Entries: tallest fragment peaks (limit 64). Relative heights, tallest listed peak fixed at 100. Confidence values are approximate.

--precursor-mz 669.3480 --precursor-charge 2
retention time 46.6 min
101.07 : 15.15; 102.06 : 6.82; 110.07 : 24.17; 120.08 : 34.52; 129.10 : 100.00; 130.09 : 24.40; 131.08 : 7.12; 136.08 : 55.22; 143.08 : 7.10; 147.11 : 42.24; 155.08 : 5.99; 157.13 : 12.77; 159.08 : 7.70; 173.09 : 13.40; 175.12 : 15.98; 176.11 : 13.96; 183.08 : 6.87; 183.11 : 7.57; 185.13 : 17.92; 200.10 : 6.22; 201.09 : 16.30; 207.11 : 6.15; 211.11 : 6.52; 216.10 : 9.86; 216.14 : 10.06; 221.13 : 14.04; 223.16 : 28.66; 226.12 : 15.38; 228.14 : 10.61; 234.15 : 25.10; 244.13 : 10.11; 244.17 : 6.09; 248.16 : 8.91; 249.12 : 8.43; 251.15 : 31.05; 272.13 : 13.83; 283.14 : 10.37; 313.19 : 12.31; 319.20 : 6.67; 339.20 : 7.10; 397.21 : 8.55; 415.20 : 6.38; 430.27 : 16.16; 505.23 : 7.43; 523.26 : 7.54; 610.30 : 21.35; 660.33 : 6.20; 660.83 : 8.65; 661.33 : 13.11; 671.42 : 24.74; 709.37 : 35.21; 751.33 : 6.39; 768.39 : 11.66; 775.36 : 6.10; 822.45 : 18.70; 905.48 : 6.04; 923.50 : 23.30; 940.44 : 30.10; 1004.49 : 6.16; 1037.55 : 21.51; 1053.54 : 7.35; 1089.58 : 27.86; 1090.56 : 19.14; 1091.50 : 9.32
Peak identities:
y1 175.12
y4 523.26
y5 610.30
y6 709.37
y7 822.45
y8 923.50
y9 1037.55
b4 415.20
y8-H2O 905.48
b3-H2O 283.14
parent-NH3 2+ 660.83
imm. F 120.08
parent-NH3 2+ iso1 661.33
Top candidate: GDKNTIVSSFNR
Estimated probability: 0.99
Competing matches: none close
PTMs: none; Molecular formula: C56H92N18O20; Theoretical neutral mass: 1336.6735 Da; Precursor mass error: +5.9 ppm; Explained intensity: 22%; Cleavages seen: 7 of 11; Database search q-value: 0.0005; From protein: Aconitate hydratase, mitochondrial (ACO1, P82611); Taxon: Candida albicans; Observed mass: 1336.681 Da

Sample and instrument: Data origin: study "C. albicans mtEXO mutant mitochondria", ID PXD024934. organism=Candida albicans. The study examines how loss of the main mitochondrial RNA-degrading complex (mtEXO) changes the mitochondrial proteome of Candida albicans. Proteins from mitochondria isolated from mutant and control strains were compared by LC-MS/MS. Sample details: material: isolated mitochondria; extract: FASP trypsin digest. The sample was digested using trypsin. Data were collected with HCD fragmentation on LTQ Orbitrap Elite.